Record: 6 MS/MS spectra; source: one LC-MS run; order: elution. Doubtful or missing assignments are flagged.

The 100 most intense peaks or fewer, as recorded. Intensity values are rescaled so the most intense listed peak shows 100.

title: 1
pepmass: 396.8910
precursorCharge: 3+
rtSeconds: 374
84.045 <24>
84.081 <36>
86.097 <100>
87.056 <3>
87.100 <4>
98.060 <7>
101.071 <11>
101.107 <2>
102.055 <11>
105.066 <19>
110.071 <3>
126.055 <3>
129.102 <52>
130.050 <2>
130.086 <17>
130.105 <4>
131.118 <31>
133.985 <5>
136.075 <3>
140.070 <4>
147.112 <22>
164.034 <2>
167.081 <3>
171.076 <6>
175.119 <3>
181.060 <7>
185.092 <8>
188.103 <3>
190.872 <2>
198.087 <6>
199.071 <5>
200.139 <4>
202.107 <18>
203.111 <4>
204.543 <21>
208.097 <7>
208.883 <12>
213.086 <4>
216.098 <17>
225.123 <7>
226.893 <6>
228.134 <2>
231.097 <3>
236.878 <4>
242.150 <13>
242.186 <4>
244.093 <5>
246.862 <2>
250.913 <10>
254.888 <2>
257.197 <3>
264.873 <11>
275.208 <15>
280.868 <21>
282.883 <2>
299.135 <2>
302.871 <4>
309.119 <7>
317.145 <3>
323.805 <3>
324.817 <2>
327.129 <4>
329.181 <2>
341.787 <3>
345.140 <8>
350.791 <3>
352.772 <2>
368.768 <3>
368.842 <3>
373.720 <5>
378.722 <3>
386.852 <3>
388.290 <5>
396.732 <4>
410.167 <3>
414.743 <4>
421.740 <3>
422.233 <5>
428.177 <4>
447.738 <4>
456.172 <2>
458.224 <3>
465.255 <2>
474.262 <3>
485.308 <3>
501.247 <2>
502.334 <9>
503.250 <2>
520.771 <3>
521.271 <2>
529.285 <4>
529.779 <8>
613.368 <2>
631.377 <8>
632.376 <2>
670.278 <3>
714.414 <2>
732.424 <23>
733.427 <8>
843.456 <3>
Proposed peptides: {"LQSQTENLKK": "confident"}
Formula: C50H89N15O18 | Cleavages seen: 8 of 9 | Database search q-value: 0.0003 | Precursor neutral mass: 1187.651 Da | Order taken from the database: L1-Q2
Fragment matches: 86.10: imm(L/I) | 129.10: y1-H2O | 84.08: imm(K-NH3) | 84.05: imm(E-H2O) | 732.42: y6 | 147.11: y1 | 130.09: y1-NH3 | 275.21: y2 | 242.15: b2 | 102.06: imm(E) | 101.07: imm(Q) | 502.33: y4 | 733.43: y6 isotope | 529.78: y9-NH3 2+ | 345.14: int TEN | 631.38: y5 | 225.12: b2-NH3 | 388.29: y3 | 422.23: y7-NH3 2+ | 130.11: y1-H2O isotope | 529.29: y9-H2O 2+ | 327.13: int TEN-H2O | 87.10: imm(L/I) isotope | 421.74: y7-H2O 2+ | 485.31: y4-NH3 | 87.06: imm(N) | 843.46: y7-NH3 | 474.26: y8 2+ | 257.20: y2-H2O | 317.15: int SQT | 458.22: int TENL | 101.11: imm(K) | 714.41: y6-H2O | 632.38: y5 isotope | 299.14: int SQT-H2O | 613.37: y5-H2O | 329.18: b3 | 465.26: y8-H2O 2+

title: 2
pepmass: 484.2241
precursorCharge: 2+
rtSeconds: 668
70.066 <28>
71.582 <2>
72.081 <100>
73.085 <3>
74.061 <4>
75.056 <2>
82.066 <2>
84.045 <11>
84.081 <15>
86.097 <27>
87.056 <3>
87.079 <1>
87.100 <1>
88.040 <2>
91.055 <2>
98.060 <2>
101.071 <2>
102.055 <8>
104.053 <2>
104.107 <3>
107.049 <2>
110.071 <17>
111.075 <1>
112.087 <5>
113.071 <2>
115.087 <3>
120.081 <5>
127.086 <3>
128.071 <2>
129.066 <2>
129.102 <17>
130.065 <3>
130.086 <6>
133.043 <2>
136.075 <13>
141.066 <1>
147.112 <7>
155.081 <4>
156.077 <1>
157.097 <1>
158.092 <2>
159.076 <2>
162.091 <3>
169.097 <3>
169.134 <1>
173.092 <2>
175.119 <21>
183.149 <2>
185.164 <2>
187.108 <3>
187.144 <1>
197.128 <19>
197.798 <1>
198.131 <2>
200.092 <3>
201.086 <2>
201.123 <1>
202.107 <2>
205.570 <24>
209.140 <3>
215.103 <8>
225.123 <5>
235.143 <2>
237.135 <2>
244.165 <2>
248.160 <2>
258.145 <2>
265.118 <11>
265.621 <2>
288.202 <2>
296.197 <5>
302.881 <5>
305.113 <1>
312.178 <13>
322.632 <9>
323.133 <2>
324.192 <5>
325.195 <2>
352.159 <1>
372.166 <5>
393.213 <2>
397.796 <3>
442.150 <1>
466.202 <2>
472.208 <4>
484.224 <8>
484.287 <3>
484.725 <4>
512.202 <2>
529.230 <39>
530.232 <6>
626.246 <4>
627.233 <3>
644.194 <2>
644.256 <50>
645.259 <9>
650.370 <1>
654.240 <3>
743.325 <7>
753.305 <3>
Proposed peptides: {"(-17.03)-QLVDGC(+57.02)HR": "confident"}
Formula: C39H62N14O13S | Cleavages seen: 6 of 7 | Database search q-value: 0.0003 | Protein's organism: Mus musculus | Precursor neutral mass: 966.434 Da | Order taken from the database: Q1-L2
Fragment matches: 72.08: imm(V) | 644.26: y5 | 529.23: y4 | 86.10: imm(L/I) | 175.12: y1 | 197.13: a2 | 110.07: imm(H) | 312.18: y2 | 265.12: y4 2+ | 84.05: a1 | 645.26: y5 isotope | 322.63: y5 2+ | 215.10: int VD | 484.22: parent 2+ | 743.33: y6 | 530.23: y4 isotope | 324.19: b3 | 225.12: b2 | 372.17: y6 2+ | 112.09: imm(R-NH3) | 296.20: a3 | 472.21: y3 | 626.25: y5-H2O | 484.73: parent 2+ isotope | 187.11: int VD-CO | 627.23: y5-NH3 | 73.09: imm(V) isotope | 101.07: imm(Q) | 323.13: y5 2+ isotope | 158.09: y1-NH3 | 133.04: imm(C(cam)) | 88.04: imm(D) | 512.20: y4-NH3 | 198.13: a2 isotope | 265.62: y4 2+ isotope | 325.20: b3 isotope | 111.08: imm(H) isotope | 87.10: imm(L/I) isotope

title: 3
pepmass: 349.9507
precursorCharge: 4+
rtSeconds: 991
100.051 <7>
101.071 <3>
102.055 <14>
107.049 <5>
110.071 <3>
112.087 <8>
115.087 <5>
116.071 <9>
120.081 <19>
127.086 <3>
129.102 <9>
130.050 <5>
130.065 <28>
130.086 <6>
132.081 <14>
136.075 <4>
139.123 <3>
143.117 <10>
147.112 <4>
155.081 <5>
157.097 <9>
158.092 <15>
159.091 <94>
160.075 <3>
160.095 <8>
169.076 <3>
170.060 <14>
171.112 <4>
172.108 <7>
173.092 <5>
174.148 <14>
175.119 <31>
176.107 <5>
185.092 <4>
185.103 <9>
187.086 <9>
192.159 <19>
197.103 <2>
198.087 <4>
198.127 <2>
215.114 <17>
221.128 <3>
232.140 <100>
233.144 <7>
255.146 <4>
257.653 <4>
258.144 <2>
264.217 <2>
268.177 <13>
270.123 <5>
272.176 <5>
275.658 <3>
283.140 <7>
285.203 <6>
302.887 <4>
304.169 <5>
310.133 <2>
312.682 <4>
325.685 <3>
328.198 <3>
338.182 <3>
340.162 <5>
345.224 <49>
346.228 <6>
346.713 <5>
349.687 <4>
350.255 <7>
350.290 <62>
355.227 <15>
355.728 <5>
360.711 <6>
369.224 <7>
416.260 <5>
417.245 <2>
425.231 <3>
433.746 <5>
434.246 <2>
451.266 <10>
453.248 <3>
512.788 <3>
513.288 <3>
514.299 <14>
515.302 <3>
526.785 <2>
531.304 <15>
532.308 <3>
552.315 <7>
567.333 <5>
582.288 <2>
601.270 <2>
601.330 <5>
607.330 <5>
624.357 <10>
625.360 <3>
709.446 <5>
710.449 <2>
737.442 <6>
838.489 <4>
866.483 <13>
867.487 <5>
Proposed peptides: {"KRPGQGLEWIGR": "confident"}
Formula: C62H101N21O16 | Cleavages seen: 8 of 11 | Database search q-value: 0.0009 | Protein's organism: Mus musculus | Precursor neutral mass: 1395.774 Da | Order taken from the database: K1-R2, P3-Q5
Fragment matches: 232.14: y2 | 159.09: imm(W) | 345.22: y3 | 175.12: y1 | 215.11: y2-NH3 | 158.09: y1-NH3 | 531.30: y4 | 102.06: imm(E) | 866.48: b8 | 268.18: b2-NH3 | 624.36: b6 | 143.12: int GL-CO | 112.09: imm(R-NH3) | 160.10: imm(W) isotope | 283.14: int PGQ | 369.22: b7 2+ | 233.14: y2 isotope | 360.71: b7-NH3 2+ | 737.44: b7 | 285.20: b2 | 346.23: y3 isotope | 340.16: int PGQG | 709.45: a7 | 607.33: b6-NH3 | 567.33: b5 | 304.17: b6-NH3 2+ | 433.75: b8 2+ | 155.08: int PG | 867.49: b8 isotope | 312.68: b6 2+ | 838.49: a8 | 171.11: int GL | 625.36: b6 isotope | 425.23: b8-NH3 2+ | 532.31: y4 isotope | 101.07: imm(Q) | 453.25: int PGQGL | 275.66: b5-NH3 2+ | 127.09: int PG-CO | 328.20: y3-NH3 | 526.79: b9 2+ | 710.45: a7 isotope | 582.29: int PGQGLE | 434.25: b8 2+ isotope

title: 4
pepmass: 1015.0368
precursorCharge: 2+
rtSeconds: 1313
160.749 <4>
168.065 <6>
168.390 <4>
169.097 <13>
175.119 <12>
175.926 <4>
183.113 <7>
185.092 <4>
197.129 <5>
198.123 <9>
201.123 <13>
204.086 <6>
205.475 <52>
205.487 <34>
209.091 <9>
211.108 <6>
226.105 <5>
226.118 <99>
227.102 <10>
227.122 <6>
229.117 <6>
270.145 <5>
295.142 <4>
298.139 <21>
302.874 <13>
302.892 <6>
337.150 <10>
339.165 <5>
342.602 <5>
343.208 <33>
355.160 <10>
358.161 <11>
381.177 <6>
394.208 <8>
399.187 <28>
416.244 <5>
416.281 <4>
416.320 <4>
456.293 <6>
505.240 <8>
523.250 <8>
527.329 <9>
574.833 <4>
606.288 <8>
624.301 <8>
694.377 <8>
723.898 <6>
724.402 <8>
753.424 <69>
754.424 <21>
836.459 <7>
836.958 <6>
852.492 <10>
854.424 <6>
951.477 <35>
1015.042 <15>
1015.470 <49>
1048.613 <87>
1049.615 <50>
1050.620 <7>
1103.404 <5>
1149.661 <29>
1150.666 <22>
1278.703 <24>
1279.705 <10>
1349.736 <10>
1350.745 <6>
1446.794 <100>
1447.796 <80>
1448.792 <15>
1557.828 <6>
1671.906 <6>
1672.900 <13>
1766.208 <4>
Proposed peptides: {"EVEPQPAETPVVPEAIPAR": "confident"}
Formula: C90H145N23O30 | Cleavages seen: 13 of 18 | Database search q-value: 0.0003 | Protein's organism: Mus musculus | Precursor neutral mass: 2028.059 Da | Order taken from the database: E1-V2, P4-Q5, P10-V11, P13-E14, P17-A18
Fragment matches: 1446.79: y14 | 226.12: int PQ | 1048.61: y10 | 1447.80: y14 isotope | 753.42: y7 | 1049.62: y10 isotope | 343.21: y3 | 1149.66: y11 | 399.19: int PAET | 1278.70: y12 | 1150.67: y11 isotope | 754.42: y7 isotope | 298.14: int PAE | 1448.79: y14 2nd isotope | 169.10: int PA | 201.12: a2 | 175.12: y1 | 358.16: b3 | 227.10: int EP | 355.16: int EPQ | 337.15: int EPQ-H2O | 1349.74: y13 | 852.49: y8 | 1279.71: y12 isotope | 527.33: y5 | 209.09: int EP-H2O | 198.12: int PQ-CO | 724.40: y14 2+ isotope | 523.25: int PQPAE | 624.30: int PQPAET | 394.21: int PQPA | 836.46: y16 2+ | 1050.62: y10 2nd isotope | 1671.91: y16 | 227.12: int PQ isotope | 723.90: y14 2+ | 211.11: b2-H2O | 1557.83: y15-NH3 | 229.12: b2 | 1350.75: y13 isotope | 456.29: y4 | 836.96: y16 2+ isotope | 197.13: int PV

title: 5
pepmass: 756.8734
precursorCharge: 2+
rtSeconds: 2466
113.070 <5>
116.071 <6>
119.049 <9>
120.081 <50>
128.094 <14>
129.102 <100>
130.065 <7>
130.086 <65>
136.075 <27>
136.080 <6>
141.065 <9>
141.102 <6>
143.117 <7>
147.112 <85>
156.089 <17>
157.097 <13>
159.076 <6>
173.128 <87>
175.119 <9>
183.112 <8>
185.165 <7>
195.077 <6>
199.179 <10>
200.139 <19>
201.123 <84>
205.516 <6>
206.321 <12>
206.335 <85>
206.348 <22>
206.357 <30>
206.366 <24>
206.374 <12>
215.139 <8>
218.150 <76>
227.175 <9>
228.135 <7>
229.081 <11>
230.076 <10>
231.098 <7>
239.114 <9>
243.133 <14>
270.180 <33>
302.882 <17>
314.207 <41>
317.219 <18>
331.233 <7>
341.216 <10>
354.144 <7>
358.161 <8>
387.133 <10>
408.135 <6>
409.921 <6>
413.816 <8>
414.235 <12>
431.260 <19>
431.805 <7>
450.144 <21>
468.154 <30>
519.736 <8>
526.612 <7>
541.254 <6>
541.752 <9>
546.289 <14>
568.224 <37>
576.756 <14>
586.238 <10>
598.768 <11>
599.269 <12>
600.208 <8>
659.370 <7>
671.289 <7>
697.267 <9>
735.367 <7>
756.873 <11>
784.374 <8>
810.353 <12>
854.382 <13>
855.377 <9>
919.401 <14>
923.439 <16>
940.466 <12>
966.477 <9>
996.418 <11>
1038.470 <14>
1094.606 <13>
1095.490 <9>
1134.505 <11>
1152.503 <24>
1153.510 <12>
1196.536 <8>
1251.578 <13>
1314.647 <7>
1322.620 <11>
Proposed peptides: unknown
Precursor neutral mass: 1511.732 Da

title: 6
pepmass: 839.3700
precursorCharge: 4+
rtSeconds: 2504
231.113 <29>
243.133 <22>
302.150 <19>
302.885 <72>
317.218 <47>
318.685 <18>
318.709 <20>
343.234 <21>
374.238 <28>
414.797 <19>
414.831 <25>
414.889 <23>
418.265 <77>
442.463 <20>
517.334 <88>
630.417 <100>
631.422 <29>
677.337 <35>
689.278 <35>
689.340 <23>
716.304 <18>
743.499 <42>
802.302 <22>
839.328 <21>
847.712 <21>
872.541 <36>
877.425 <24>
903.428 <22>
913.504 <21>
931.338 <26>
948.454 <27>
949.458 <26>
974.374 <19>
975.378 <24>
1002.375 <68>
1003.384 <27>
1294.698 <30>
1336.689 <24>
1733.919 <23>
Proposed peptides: unassigned
Precursor neutral mass: 3353.451 Da

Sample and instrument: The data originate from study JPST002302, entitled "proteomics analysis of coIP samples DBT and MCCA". Sample species: Mus musculus. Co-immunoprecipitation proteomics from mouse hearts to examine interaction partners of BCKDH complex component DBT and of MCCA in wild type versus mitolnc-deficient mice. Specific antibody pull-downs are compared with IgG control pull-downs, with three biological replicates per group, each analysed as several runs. Sample details: genotype: wild type; treatment: IgG control pull-down. Digestion: trypsin. Instrument: Q Exactive, HCD.